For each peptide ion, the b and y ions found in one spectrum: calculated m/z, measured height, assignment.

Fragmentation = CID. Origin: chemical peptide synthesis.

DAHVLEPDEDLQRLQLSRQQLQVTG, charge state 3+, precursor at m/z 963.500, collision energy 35
276.155:1 "y3"
324.130:92 "b3"
404.214:4 "y4"
423.199:108 "b4"
439.206:1 "b8²⁺"
465.262:2 "y8²⁺"
517.298:1 "y5"
536.283:83 "b5"
561.241:1 "b10²⁺"
565.320:2 "y10²⁺"
629.349:1 "y11²⁺"
645.357:2 "y6"
665.325:147 "b6"
685.891:1 "y12²⁺"
762.378:6 "b7"
763.942:7 "y13²⁺"
773.415:7 "y7"
816.405:7 "b14²⁺"
877.405:37 "b8"
880.434:9 "b15²⁺"
884.513:166 "y15²⁺"
929.516:35 "y8"
936.976:16 "b16²⁺"
942.026:21 "y16²⁺"
1006.448:145 "b9"
1006.548:145 "y17²⁺"
1016.548:8 "y9"
1058.543:6 "b18²⁺"
1064.061:24 "y18²⁺"
1112.588:755 "y19²⁺"
1121.475:20 "b10"
1122.572:14 "b19²⁺"
1129.632:8 "y10"
1177.109:334 "y20²⁺"
1186.601:29 "b20²⁺"
1233.651:999 "y21²⁺"
1234.559:419 "b11"
1243.143:59 "b21²⁺"
1257.691:8 "y11"
1283.185:386 "y22²⁺"
1307.173:47 "b22²⁺"
1351.715:7 "y23²⁺"
1356.707:34 "b23²⁺"
1370.775:4 "y12"
1768.019:1 "y15"

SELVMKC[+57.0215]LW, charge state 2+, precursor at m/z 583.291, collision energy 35
205.097:281 "y1"
217.082:182 "b2"
303.657:1 "y4²⁺"
318.181:54 "y2"
330.166:285 "b3"
369.177:2 "y5²⁺"
418.712:3 "y6²⁺"
424.704:17 "b7²⁺"
429.234:230 "b4"
475.254:115 "y7²⁺"
478.212:59 "y3"
481.246:36 "b8²⁺"
539.775:6 "y8²⁺"
560.275:198 "b5"
606.307:213 "y4"
688.370:31 "b6"
737.347:670 "y5"
836.416:311 "y6"
848.400:92 "b7"
949.500:230 "y7"
961.485:999 "b8"
1078.542:1 "y8"

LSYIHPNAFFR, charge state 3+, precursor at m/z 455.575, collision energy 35
175.119:4 "y1"
201.123:164 "b2"
235.132:4 "y3²⁺"
307.668:7 "b5²⁺"
322.187:10 "y2"
356.195:1 "b6²⁺"
364.187:16 "b3"
376.198:142 "y6²⁺"
413.216:6 "b7²⁺"
444.727:104 "y7²⁺"
448.735:1 "b8²⁺"
469.256:8 "y3"
477.271:7 "b4"
501.269:217 "y8²⁺"
522.269:3 "b9²⁺"
540.293:15 "y4"
582.801:999 "y9²⁺"
614.330:46 "b5"
626.317:629 "y10²⁺"
654.336:15 "y5"
711.382:1 "b6"
751.389:70 "y6"
825.425:1 "b7"
888.448:7 "y7"

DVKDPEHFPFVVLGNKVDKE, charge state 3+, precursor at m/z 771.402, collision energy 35
215.103:7 "b2"
276.155:81 "y2"
343.198:71 "b3"
391.182:38 "y3"
395.209:47 "y7²⁺"
411.193:46 "b7²⁺"
458.225:226 "b4"
490.251:26 "y4"
501.285:41 "y9²⁺"
533.254:29 "b9²⁺"
555.277:149 "b5"
606.788:167 "b10²⁺"
618.346:72 "y5"
624.353:347 "y11²⁺"
656.322:338 "b11²⁺"
672.880:237 "y12²⁺"
684.320:381 "b6"
705.856:298 "b12²⁺"
732.389:92 "y6"
746.414:128 "y13²⁺"
762.398:942 "b13²⁺"
789.410:286 "y7"
814.943:115 "y14²⁺"
821.379:112 "b7"
847.930:90 "b15²⁺"
879.465:134 "y15²⁺"
902.494:208 "y8"
911.978:201 "b16²⁺"
927.991:999 "y16²⁺"
961.512:216 "b17²⁺"
968.447:233 "b8"
985.505:635 "y17²⁺"
1001.563:185 "y9"
1019.026:432 "b18²⁺"
1049.552:125 "y18²⁺"
1065.500:54 "b9"
1083.073:246 "b19²⁺"
1100.631:82 "y10"
1212.568:14 "b10"
1247.699:22 "y11"
1311.637:44 "b11"
1344.752:77 "y12"
1410.705:13 "b12"
1491.821:10 "y13"
1580.811:4 "b14"
1628.880:4 "y14"